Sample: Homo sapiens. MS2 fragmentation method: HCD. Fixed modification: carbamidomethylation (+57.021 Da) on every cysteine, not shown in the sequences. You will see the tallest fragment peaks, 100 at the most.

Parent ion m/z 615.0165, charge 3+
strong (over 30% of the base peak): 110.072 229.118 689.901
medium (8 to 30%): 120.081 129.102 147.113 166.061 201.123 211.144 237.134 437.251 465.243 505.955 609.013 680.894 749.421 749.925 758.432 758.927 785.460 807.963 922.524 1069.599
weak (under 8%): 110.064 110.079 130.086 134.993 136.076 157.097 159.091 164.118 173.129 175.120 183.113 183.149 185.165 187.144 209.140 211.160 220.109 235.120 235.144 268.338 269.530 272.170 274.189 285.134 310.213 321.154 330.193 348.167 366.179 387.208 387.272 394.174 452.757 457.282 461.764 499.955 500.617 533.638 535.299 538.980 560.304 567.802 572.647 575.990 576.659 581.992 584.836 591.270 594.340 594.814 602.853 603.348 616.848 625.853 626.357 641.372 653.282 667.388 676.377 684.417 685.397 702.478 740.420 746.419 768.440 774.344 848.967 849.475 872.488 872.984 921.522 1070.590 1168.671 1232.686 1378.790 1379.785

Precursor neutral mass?
Multiplying (m/z − 1.00728) by 3 gives a neutral mass of 1842.028 Da.

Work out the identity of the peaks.
imm. H 110.072, imm. F 120.081, y1-H2O 129.102, y1-NH3 130.086, y1 147.113, PL-CO internal 183.149, a2 201.123, VH-CO internal 209.140, PL internal 211.144, b2 229.118, HP internal 235.120, VH internal 237.134, FH internal 285.134, PLV internal 310.213, EVH-H2O internal 348.167, EVH internal 366.179, a4 437.251, y8-H2O++ 452.757, PLVF internal 457.282, y8++ 461.764, b4 465.243, y13+++ 505.955, y9++ 535.299, y14+++ 538.980, y15+++ 581.992, y10++ 584.836, PLVFH internal 594.340, p-H2O+++ 609.013, y11++ 641.372, y6-NH3 667.388, y12-H2O++ 680.894, y6 684.417, y12++ 689.901, y13-H2O++ 749.421, y13-NH3++ 749.925, y13++ 758.432, y13++ 13C 758.927, y7-NH3 768.440, y7 785.460, y14++ 807.963, b15++ 848.967, b15++ 13C 849.475, y15++ 872.488, b8 921.522, y8 922.524, y9 1069.599, y10 1168.671, y12 1378.790, y12 13C 1379.785

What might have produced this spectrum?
{"VEVHPLVFHTNRGPIK": "99%"}